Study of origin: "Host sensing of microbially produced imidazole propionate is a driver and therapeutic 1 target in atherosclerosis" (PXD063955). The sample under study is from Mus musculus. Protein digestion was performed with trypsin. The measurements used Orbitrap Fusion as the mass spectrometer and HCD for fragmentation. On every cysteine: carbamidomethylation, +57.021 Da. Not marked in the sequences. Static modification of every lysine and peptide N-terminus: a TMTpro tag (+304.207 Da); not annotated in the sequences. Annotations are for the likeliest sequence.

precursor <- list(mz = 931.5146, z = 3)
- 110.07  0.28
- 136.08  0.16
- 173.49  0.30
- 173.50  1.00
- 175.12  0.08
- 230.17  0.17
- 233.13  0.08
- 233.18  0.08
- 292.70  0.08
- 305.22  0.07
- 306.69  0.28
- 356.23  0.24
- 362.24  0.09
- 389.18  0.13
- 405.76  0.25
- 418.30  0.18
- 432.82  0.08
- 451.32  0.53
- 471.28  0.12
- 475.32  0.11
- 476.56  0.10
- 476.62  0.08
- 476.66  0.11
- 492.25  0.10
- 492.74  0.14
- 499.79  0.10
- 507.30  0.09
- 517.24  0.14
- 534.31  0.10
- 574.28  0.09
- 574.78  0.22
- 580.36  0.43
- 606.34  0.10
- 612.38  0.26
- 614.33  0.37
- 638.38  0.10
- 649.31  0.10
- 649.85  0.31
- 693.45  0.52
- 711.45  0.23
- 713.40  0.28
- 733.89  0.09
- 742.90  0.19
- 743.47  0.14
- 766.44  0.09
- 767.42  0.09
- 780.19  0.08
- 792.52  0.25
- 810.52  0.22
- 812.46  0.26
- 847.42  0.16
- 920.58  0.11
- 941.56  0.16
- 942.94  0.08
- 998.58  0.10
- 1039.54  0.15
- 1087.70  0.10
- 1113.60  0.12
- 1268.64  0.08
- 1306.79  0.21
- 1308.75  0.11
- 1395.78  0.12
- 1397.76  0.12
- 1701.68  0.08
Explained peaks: y1 (451.32); y2 (580.36); y3 (693.45); y4 (792.52); y5 (920.58); y8 (1308.75); y9 (1395.78); b1 (418.30); b2 (475.32); b3 (612.38); b3^2 (306.69); b4 (711.45); b4^2 (356.23); b5 (810.52); b5^2 (405.76); b6 (941.56); b6^2 (471.28); b7 (998.58); b7^2 (499.79); b8 (1113.60); b9^2 (614.33); b10^2 (649.85); b11 (1397.76); b12^2 (742.90); b12-H2O^2 (733.89); internal PYQ (389.18); internal PYQQ (517.24); immonium H (110.07); immonium Y (136.08); tag ion (305.22)
Interpretation: LGHVVMGN(deam)NAVSPYQQVIEK
Match probability: 75%
Other possibilities: LGHVVMGNN(deam)AVSPYQQVIEK [20%]
These differ only in where the modification sits.
Species: Mus musculus; Measured neutral mass: 2791.522 Da